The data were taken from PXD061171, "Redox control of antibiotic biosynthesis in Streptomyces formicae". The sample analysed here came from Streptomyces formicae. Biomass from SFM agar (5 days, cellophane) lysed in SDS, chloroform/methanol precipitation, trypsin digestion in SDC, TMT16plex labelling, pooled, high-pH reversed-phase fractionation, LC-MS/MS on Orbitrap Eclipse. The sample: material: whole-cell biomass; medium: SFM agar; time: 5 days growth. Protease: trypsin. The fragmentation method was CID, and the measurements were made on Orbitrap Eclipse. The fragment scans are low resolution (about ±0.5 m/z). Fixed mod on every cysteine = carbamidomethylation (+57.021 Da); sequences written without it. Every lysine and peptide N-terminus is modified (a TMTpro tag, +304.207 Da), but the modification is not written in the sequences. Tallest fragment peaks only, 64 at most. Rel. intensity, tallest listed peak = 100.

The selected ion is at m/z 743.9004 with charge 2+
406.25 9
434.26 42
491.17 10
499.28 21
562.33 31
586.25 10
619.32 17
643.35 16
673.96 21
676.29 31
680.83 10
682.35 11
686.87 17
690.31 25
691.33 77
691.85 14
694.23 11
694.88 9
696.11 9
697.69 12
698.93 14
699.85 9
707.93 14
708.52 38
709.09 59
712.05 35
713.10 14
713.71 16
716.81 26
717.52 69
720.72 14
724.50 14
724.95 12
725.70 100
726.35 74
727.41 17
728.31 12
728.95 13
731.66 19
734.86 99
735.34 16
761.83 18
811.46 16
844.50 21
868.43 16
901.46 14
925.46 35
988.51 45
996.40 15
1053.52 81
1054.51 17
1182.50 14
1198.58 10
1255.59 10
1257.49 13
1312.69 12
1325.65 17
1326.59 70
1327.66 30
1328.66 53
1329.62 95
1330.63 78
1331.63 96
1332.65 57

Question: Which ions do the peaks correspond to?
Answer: 499.28: y5, 586.25: y6 +S, 643.35: y7 +G, 811.46: y9 +PA, 868.43: y10 +G, 925.46: y11 +G, 996.40: y12 +A, 1053.52: y13 +G, 434.26: b1 +E, 491.17: b2 +G, 562.33: b3 +A, 619.32: b4 +G, 676.29: b5 +G, 844.50: b7 +PA, 901.46: b8 +G, 988.51: b9 +S, 1198.58: b11 +PL, 1255.59: b12 +G, 1312.69: b13 +G, 406.25: a1, 734.86: parent-H2O 2+, 1054.51: y13 isotope

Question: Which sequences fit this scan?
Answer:
  EGAGGPAGSPLGGR (prob. 99%)

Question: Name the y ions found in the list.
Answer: y5, y6, y7, y9, y10, y11, y12 and y13.

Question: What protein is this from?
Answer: Putative ROK-family transcriptional regulator (KY5_2557, A0A291Q7U9), residues 74 to 87.